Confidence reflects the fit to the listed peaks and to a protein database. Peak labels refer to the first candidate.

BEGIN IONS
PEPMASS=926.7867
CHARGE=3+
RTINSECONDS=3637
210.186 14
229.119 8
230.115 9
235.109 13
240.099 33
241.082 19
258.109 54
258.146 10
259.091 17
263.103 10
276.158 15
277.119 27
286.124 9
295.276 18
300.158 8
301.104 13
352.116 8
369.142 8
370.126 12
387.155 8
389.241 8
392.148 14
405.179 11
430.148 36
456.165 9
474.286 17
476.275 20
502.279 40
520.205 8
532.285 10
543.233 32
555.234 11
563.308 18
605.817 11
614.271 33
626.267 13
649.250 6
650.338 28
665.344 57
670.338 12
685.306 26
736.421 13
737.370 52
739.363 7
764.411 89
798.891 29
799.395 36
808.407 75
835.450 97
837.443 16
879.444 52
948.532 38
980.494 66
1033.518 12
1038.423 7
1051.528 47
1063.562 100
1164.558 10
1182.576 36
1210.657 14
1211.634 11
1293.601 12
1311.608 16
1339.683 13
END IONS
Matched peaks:
276.158 y2 +EK
389.241 y3 +L
476.275 y4 +S
563.308 y5 +S
650.338 y6 +S
737.370 y7 +S
808.407 y8 +A
258.146 b2 +EK
1182.576 b10
ID: EKLCYVALDFEQEMATVASSSSLEK (prob. 0.90)
Mods: none
Molecular formula: C120H192N28O43S2
Error: +8.7 ppm
From protein: POTE ankyrin domain family member F (POTEF, A5A3E0)
Residues: 914-938

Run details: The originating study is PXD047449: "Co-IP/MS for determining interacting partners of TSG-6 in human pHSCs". The sample was sourced from Homo sapiens. Recorded for this sample: material: primary hepatic stellate cells; treatment: recombinant His-tagged TSG-6; time: 2 h; extract: anti-His tag co-immunoprecipitation. Peptides were generated by digestion with trypsin. Data were collected with HCD fragmentation on Orbitrap Fusion.